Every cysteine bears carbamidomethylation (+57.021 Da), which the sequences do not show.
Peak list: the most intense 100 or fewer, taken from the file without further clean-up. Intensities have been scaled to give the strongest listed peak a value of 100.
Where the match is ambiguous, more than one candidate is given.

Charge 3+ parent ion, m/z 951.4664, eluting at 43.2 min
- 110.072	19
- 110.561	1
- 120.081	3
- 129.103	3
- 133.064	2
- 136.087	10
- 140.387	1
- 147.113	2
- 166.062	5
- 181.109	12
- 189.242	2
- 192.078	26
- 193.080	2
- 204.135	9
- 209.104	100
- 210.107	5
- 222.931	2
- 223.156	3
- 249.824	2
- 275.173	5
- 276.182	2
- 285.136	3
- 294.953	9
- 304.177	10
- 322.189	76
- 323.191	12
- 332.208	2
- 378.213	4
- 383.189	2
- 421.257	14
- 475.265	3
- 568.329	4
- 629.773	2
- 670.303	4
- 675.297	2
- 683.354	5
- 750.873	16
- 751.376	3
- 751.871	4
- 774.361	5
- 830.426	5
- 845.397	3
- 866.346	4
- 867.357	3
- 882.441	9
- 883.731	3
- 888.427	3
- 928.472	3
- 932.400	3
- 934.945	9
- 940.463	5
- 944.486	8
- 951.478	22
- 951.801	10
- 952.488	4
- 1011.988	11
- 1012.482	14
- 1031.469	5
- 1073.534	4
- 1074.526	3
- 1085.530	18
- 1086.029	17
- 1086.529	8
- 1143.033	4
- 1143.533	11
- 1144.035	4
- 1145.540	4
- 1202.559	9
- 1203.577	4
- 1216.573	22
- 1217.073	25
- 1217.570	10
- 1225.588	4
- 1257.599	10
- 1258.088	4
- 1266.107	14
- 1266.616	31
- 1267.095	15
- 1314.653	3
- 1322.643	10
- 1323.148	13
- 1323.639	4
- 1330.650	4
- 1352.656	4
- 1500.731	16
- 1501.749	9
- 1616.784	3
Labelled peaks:
147.11  y1 +K
204.14  y2 +G
275.17  y3 +A
944.49  y8
1073.53  y9 +Q(+0.98)
1202.56  y10 +E
1330.65  y11 +Q
1500.73  y13 +GI
750.87  y13(2+)
1011.99  y18(2+)
1085.53  y19(2+) +F
1143.03  y20(2+) +D
1216.57  y21(2+) +F
1266.11  y22(2+) +V
1322.64  y23(2+) +I
209.10  b2 +AH
322.19  b3 +I
421.26  b4 +V
568.33  b5 +F
683.35  b6 +D
830.43  b7 +F
1352.66  b12
1225.59  b21(2+)
129.10  y1-H2O
934.95  y17-NH3(2+)
1257.60  y22-NH3(2+)
304.18  b3-H2O
181.11  a2
285.14  int. FH
110.07  imm. H
120.08  imm. F
210.11  b2 iso1
323.19  b3 iso1
751.38  y13(2+) iso1
751.87  y13(2+) iso2
1012.48  y18(2+) iso1
1086.03  y19(2+) iso1
1086.53  y19(2+) iso2
1143.53  y20(2+) iso1
1144.04  y20(2+) iso2
1217.07  y21(2+) iso1
1217.57  y21(2+) iso2
1266.62  y22(2+) iso1
1323.15  y23(2+) iso1
1323.64  y23(2+) iso2
Potential peptides:
* AHIVFDFHQAADGIQEQ(+0.98)QRQEQAGK [favoured]
* AHIVFDFHQAADGIQEQQ(+0.98)RQEQAGK [outside chance]
* AHIVFDFHQAADGIQEQQRQ(+0.98)EQAGK [outside chance]
Taxon: Homo sapiens; Measured neutral mass: 2851.377 Da

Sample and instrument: The sample was prepared from Homo sapiens. Proteolysis: trypsin. MS2 fragmentation method: HCD.